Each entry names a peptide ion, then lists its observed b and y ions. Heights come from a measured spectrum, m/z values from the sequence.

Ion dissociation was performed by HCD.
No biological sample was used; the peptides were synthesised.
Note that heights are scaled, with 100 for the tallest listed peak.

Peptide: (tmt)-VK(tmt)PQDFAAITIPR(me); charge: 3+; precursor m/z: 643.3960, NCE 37
189.135, 12.00 <y1>
286.187, 12.00 <y2>
329.239, 16.00 <b1>
343.752, 30.00 <b2 2+>
392.278, 1.00 <b3 2+>
399.271, 4.00 <y3>
456.308, 10.00 <b4 2+>
500.319, 14.00 <y4>
513.821, 100.00 <b5 2+>
587.355, 22.00 <b6 2+>
613.403, 9.00 <y5>
621.846, 2.00 <y11 2+>
622.874, 36.01 <b7 2+>
658.392, 46.00 <b8 2+>
684.440, 13.00 <y6>
686.497, 5.00 <b2>
714.934, 13.00 <b9 2+>
755.477, 10.00 <y7>
765.458, 8.00 <b10 2+>
800.475, 12.00 <y12 2+>
870.527, 2.00 <b12 2+>
902.546, 18.99 <y8>
1017.573, 5.00 <y9>
1026.635, 1.00 <b5>
1145.631, 2.00 <y10>
1242.684, 14.00 <y11>

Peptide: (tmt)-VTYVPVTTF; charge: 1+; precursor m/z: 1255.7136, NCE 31
329.239, 12.00 <b1>
368.182, 2.00 <y3>
430.286, 21.00 <b2>
564.303, 8.00 <y5>
593.350, 89.01 <b3>
663.371, 2.00 <y6>
692.418, 100.00 <b4>
789.471, 4.00 <b5>
888.539, 10.00 <b6>
989.587, 5.00 <b7>
1090.635, 2.00 <b8>

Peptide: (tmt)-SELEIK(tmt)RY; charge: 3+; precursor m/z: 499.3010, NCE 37
182.081, 7.00 <y1>
317.202, 10.00 <b1>
338.182, 6.00 <y2>
348.224, 2.00 <y3 2+>
404.766, 39.99 <y4 2+>
446.245, 87.01 <b2>
469.287, 5.00 <y5 2+>
525.829, 47.00 <y6 2+>
559.329, 64.01 <b3>
579.860, 64.99 <b6 2+>
590.350, 32.01 <y7 2+>
688.371, 100.00 <b4>
695.440, 3.00 <y3>
801.456, 15.00 <b5>
808.524, 3.00 <y4>
937.567, 3.00 <y5>
1050.651, 2.00 <y6>

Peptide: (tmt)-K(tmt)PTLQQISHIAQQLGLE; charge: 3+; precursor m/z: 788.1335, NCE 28
148.060, 22.22 <y1>
261.145, 33.32 <y2>
318.166, 11.11 <y3>
431.250, 22.22 <y4>
577.869, 11.11 <b6 2+>
634.411, 22.22 <b7 2+>
677.927, 22.22 <b8 2+>
687.367, 11.11 <y6>
746.456, 66.64 <b9 2+>
802.998, 88.88 <b10 2+>
838.517, 66.64 <b11 2+>
902.546, 100.00 <b12 2+>
966.575, 66.64 <b13 2+>
1023.117, 44.44 <b14 2+>
1051.628, 66.64 <b15 2+>

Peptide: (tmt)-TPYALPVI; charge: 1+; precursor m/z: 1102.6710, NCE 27
328.223, 6.00 <y3>
331.218, 14.00 <b1>
441.307, 2.00 <y4>
591.334, 7.00 <b3>
662.371, 37.99 <b4>
772.460, 11.00 <y7>
775.455, 100.00 <b5>
872.508, 2.00 <b6>
971.576, 10.00 <b7>

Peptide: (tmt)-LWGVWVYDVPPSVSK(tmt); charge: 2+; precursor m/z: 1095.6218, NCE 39
343.254, 47.00 <b1>
376.276, 18.99 <y1>
463.308, 26.00 <y2>
529.334, 20.00 <b2>
562.376, 7.00 <y3>
586.355, 46.00 <b3>
649.408, 7.00 <y4>
685.423, 46.00 <b4>
746.461, 18.01 <y5>
843.514, 100.00 <y6>
871.503, 24.00 <b5>
942.582, 14.00 <y7>
970.571, 12.00 <b6>
1057.609, 3.00 <y8>
1133.635, 3.00 <b7>
1220.672, 4.00 <y9>
1248.661, 17.00 <b8>
1319.741, 2.00 <y10>
1347.730, 3.00 <b9>

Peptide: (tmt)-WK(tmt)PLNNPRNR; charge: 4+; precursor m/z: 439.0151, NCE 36
175.119, 81.35 <y1>
271.662, 11.87 <y4 2+>
289.162, 18.64 <y2>
328.683, 3.39 <y5 2+>
385.704, 5.08 <y6 2+>
387.257, 100.00 <b2 2+>
416.250, 10.17 <b1>
435.784, 5.08 <b3 2+>
442.246, 5.08 <y7 2+>
446.604, 8.47 <y9 3+>
488.966, 3.39 <b8 3+>
490.773, 37.28 <y8 2+>
492.326, 35.60 <b4 2+>
526.980, 27.12 <b9 3+>
542.316, 8.47 <y4>
549.347, 50.83 <b5 2+>
606.369, 20.34 <b6 2+>
770.402, 3.39 <y6>
980.538, 6.78 <y8>

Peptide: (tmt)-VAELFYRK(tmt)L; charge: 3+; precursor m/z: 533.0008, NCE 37
132.102, 3.08 <y1>
245.184, 3.08 <y2 2+>
329.239, 23.07 <b1>
400.276, 18.46 <b2>
404.766, 3.08 <y4 2+>
478.300, 9.23 <y5 2+>
489.360, 39.99 <y2>
529.318, 100.00 <b3>
534.842, 73.83 <y6 2+>
554.821, 13.84 <b7 2+>
599.363, 4.61 <y7 2+>
634.882, 35.38 <y8 2+>
642.402, 66.16 <b4>
789.471, 29.22 <b5>
952.534, 4.61 <b6>
955.593, 3.08 <y5>

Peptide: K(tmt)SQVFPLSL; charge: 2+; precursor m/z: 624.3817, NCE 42
132.102, 7.00 <y1>
219.134, 17.00 <y2>
332.218, 3.00 <y3>
336.716, 3.00 <b4 2+>
429.271, 15.00 <y4>
445.297, 23.00 <b2>
573.356, 100.00 <b3>
672.424, 75.98 <b4>
675.408, 2.00 <y6>
819.493, 33.01 <b5>

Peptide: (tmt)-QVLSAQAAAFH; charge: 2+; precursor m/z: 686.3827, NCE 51
156.077, 100.00 <y1>
303.145, 6.00 <y2>
358.229, 52.98 <b1>
457.297, 33.01 <b2>
570.381, 17.00 <b3>
657.413, 16.00 <b4>
728.450, 6.00 <b5>
856.509, 4.00 <b6>